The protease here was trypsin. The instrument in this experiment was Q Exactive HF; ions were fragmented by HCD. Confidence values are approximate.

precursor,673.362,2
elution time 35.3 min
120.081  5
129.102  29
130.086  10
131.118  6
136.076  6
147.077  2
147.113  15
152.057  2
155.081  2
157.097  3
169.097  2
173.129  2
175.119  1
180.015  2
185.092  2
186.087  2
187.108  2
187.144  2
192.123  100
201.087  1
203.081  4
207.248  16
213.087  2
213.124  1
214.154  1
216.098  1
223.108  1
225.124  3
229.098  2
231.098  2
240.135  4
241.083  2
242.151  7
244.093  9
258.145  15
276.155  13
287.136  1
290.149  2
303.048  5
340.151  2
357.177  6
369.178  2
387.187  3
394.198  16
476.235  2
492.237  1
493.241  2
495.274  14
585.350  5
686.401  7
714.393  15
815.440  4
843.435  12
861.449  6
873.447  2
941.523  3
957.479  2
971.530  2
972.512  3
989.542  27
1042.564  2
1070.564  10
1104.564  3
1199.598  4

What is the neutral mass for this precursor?
Take the m/z, subtract 1.00728, multiply what remains by 2, and you get 1344.709 Da.

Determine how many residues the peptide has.
Number of residues: 11.

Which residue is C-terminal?
Lysine, symbol K.

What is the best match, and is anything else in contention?
IQDPRLFAEEK
Est. probability: 0.99

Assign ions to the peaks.
120.081 is immonium F; 129.102 is y1-H2O; 130.086 is y1-NH3; 147.113 is y1; 214.154 is a2; 225.124 is b2-NH3; 242.151 is b2; 258.145 is y2-H2O; 276.155 is y2; 340.151 is b3-NH3; 357.177 is b3; 387.187 is y3-H2O; 476.235 is y4; 495.274 is y8²⁺; 585.350 is internal PRLFA; 714.393 is internal PRLFAE; 941.523 is b8; 971.530 is y8-H2O; 972.512 is y8-NH3; 989.542 is y8; 1042.564 is a9; 1070.564 is b9; 1104.564 is y9; 1199.598 is b10

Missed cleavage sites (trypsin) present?
Cleavage did not occur after R5; the total is 1.

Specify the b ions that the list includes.
b2, b3, b8, b9 and b10.

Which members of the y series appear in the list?
y1, y2, y4, y8 and y9.